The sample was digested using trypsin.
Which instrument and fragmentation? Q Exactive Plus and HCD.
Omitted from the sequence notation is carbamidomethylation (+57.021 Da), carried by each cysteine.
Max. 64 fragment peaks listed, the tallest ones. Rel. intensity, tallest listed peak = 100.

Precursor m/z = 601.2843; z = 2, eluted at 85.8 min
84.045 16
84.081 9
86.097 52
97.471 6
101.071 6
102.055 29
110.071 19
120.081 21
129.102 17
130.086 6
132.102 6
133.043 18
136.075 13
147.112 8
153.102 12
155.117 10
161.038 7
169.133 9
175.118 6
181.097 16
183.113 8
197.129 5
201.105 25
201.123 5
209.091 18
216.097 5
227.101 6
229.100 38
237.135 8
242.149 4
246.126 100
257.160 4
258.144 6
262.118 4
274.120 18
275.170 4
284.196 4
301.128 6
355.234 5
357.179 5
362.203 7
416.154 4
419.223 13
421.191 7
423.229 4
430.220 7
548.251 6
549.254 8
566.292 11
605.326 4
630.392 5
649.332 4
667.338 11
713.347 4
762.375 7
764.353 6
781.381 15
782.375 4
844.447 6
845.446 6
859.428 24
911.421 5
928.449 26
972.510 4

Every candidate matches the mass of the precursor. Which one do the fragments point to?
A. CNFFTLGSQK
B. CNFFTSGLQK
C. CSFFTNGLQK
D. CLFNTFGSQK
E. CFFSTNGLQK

Final answer: D, CLFNTFGSQK.

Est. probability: 99%
Explained peaks: 84.05 Imm-Q-NH3, 84.08 Imm-K-NH3, 86.10 Imm-L/I, 101.07 Imm-Q, 120.08 Imm-F, 129.10 y1-H2O, 130.09 y1-NH3, 133.04 a1, 147.11 y1, 216.10 internal NT, 246.13 a2, 257.16 y2-H2O, 258.14 y2-NH3, 262.12 internal FN, 274.12 b2, 275.17 y2, 362.20 y3, 419.22 y4, 421.19 b3, 566.29 y5, 649.33 y6-H2O, 667.34 y6, 764.35 y7-NH3, 781.38 y7, 911.42 y8-NH3, 928.45 y8